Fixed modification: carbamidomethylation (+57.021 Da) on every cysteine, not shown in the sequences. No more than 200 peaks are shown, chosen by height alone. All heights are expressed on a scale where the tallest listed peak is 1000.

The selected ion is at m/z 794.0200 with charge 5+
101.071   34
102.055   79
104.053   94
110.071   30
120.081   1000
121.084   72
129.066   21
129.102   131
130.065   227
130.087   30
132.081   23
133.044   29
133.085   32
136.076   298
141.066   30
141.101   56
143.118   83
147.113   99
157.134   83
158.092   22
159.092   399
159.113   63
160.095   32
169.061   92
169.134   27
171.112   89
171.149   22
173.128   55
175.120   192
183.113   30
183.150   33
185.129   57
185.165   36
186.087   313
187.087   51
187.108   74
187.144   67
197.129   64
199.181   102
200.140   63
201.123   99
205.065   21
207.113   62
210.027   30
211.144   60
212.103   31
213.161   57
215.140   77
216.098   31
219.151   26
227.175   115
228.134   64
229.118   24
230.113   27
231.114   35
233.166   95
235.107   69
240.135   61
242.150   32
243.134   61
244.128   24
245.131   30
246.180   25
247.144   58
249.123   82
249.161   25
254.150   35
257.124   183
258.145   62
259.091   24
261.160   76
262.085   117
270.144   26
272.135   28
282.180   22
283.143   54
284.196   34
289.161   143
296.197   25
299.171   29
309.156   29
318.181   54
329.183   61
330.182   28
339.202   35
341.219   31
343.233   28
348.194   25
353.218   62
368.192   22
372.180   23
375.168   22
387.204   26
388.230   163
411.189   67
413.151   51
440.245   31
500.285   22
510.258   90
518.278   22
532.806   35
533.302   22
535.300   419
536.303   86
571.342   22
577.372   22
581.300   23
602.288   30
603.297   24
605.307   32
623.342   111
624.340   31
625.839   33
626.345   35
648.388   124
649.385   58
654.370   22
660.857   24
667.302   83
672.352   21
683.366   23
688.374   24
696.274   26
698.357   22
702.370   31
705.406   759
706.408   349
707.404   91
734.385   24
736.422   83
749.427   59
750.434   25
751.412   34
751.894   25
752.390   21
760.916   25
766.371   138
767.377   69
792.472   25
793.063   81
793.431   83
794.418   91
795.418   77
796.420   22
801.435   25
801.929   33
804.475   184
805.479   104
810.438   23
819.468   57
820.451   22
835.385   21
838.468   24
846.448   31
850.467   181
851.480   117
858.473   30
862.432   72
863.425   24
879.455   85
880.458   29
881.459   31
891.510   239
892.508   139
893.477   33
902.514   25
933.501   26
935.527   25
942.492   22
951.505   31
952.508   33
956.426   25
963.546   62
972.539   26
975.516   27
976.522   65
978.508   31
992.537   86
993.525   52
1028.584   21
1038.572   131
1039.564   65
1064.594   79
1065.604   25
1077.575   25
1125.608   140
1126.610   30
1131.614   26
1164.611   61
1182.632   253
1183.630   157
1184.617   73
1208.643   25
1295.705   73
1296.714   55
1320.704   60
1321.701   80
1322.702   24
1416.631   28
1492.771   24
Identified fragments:
175.120	y1+ +R
289.161	y2+ +N
388.230	y3+ +V
535.300	y4+ +F
648.388	y5+ +L
705.406	y6+ +G
804.475	y7+ +V
891.510	y8+ +S
1038.572	y9+ +F
1125.608	y10+ +S
1182.632	y11+ +G
1295.705	y12+ +I
186.087	b2+ +AN
257.124	b3+ +A
667.302	b7+
766.371	b8+ +V
879.455	b9+ +L
992.537	b10+ +L
1320.704	b13+ +TNL
272.135	y2-NH3+
518.278	y4-NH3+
688.374	y6-NH3+
1164.611	y11-H2O+
993.525	y19-NH3++
169.061	b2-NH3+
862.432	b9-NH3+
975.516	b10-NH3+
158.092	a2+
1322.702	precursor+++
143.118	int VA-CO
157.134	int AI-CO
159.113	int SV-CO
171.112	int VA
173.128	int SL-CO
183.113	int SL-H2O
185.129	int AI
185.165	int VL-CO
187.108	int SV
187.144	int LT-CO
197.129	int LT-H2O
199.181	int LL-CO
200.140	int NL-CO
201.123	int SL
205.065	int GM(+15.99)
207.113	int FS-CO
213.161	int VL
215.140	int LT
216.098	int TN
219.151	int FV-CO
227.175	int LL
228.134	int NL
229.118	int EV
233.166	int IF-CO
235.107	int FS
240.135	int SVA-H2O
244.128	int SVG
247.144	int FV
258.145	int SVA
261.160	int IF
262.085	int GGM(+15.99)
284.196	int VAI
318.181	int GLF
329.183	int LTN
330.182	int IFS-H2O
348.194	int IFS
375.168	int GGM(+15.99)I
387.204	int LWS
411.189	int PPSE
500.285	int LWSL
510.258	int PPSEV
623.342	int PPSEVL
102.055	imm E
104.053	imm M
120.081	imm F
159.092	imm W
121.084	imm F M+1
160.095	imm W M+1
536.303	y4+ M+1
624.340	int PPSEVL M+1
706.408	y6+ M+1
767.377	b8+ M+1
805.479	y7+ M+1
880.458	b9+ M+1
881.459	b9+ M+2
892.508	y8+ M+1
1126.610	y10+ M+1
1183.630	y11+ M+1
1296.714	y12+ M+1
1321.701	b13+ M+1
Peptide call: ANAPPSEVLLTNLWSLSVAIFSVGGM(+15.99)IGSFSVGLFVNR - 0.98
Theoretical neutral mass: 3965.0761 Da
Mass error: -3.1 ppm
Protein match: Solute carrier family 2, facilitated glucose transporter member 14 (SLC2A14, Q8TDB8)
Position in protein: 74-111
Protein's organism: Homo sapiens
Precursor neutral mass: 3965.064 Da

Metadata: Taxon: Homo sapiens. enzyme=trypsin. Fragmentation = HCD.